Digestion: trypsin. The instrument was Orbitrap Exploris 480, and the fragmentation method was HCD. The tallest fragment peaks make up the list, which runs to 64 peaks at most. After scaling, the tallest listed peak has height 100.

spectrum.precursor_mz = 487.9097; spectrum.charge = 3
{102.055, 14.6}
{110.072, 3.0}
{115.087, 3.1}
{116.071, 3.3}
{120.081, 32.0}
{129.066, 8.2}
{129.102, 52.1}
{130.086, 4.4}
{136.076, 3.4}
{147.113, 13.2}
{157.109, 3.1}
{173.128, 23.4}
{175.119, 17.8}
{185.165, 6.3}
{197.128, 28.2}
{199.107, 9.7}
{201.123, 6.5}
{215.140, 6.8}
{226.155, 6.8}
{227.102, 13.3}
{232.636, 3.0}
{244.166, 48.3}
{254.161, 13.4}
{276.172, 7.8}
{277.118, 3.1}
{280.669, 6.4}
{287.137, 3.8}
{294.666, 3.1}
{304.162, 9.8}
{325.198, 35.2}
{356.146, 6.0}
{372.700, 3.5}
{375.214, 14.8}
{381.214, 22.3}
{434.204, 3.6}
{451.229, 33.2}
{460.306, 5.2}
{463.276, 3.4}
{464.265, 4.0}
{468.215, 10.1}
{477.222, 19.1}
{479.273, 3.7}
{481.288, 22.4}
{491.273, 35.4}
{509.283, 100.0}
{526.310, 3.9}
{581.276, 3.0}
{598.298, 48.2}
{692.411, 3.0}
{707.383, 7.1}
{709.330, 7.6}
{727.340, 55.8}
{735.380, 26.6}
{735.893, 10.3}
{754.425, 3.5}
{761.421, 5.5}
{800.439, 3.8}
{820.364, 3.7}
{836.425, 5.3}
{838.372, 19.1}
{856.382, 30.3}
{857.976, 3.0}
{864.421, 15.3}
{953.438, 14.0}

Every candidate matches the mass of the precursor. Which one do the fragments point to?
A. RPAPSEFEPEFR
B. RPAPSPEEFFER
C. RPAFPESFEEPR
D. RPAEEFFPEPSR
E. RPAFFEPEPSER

Choice B, RPAPSPEEFFER.

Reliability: confident, 99%
Identified fragments: 509.28 is b5; 727.34 is y5; 598.30 is y4; 491.27 is b5-H2O; 325.20 is b3; 451.23 is y3; 120.08 is F immonium; 856.38 is y6; 735.38 is b7; 481.29 is a5; 477.22 is y7++; 838.37 is y6-H2O; 175.12 is y1; 864.42 is b8; 102.06 is E immonium; 953.44 is y7; 254.16 is b2; 227.10 is internal-PE; 468.22 is y7-H2O++; 304.16 is y2; 199.11 is internal-PE-CO; 709.33 is y5-H2O; 707.38 is a7; 356.15 is internal-PEE; 836.43 is a8; 287.14 is y2-NH3; 434.20 is y3-NH3; 277.12 is internal-EF; 157.11 is y1-H2O; 294.67 is b6-H2O++; 581.28 is y4-NH3